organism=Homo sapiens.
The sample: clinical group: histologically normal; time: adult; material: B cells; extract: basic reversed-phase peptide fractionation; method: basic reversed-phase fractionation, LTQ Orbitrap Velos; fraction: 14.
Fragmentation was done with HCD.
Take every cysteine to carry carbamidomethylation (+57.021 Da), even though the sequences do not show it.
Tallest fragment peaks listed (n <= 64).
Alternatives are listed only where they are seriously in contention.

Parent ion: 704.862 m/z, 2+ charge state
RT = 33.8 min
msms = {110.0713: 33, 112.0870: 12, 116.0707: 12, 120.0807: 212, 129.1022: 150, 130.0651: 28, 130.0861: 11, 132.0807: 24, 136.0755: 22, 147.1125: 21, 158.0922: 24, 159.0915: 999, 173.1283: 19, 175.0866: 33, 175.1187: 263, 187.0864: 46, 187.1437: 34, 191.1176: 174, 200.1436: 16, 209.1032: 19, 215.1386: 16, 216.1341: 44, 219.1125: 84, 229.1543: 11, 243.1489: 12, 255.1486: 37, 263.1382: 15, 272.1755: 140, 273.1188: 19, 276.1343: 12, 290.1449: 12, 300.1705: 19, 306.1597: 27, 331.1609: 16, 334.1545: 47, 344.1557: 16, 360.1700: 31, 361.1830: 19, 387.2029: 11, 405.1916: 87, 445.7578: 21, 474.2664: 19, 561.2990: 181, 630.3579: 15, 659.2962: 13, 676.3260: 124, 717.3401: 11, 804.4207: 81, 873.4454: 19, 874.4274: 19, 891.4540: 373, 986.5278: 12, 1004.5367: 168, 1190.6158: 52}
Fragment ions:
m/z 112.0870: imm R-17
m/z 120.0807: imm F
m/z 158.0922: y1-17
m/z 159.0915: imm W
m/z 175.1187: y1
m/z 191.1176: a2
m/z 216.1341: int(SK)
m/z 219.1125: b2
m/z 272.1755: int(WI-28)
m/z 273.1188: y2-17
m/z 290.1449: y2
m/z 300.1705: int(WI)
m/z 306.1597: int(FW-28)
m/z 331.1609: int(SKD)
m/z 334.1545: int(FW)
m/z 344.1557: y3-17
m/z 361.1830: y3
m/z 387.2029: int(WIS)
m/z 405.1916: b3
m/z 474.2664: y4
m/z 561.2990: y5
m/z 659.2962: y6-17
m/z 676.3260: y6
m/z 804.4207: y7
m/z 873.4454: y8-18
m/z 874.4274: y8-17
m/z 891.4540: y8
m/z 986.5278: y9-18
m/z 1004.5367: y9
m/z 1190.6158: y10
Leading candidate: AFWISKDSLADR
Est. probability: 0.99
Monoisotopic mass: 1407.7147 Da
Intensity explained: 84%
Protein match: Heterogeneous nuclear ribonucleoprotein U-like protein 2 (HNRNPUL2, Q1KMD3)
Taxon: Homo sapiens
Measured neutral mass: 1407.709 Da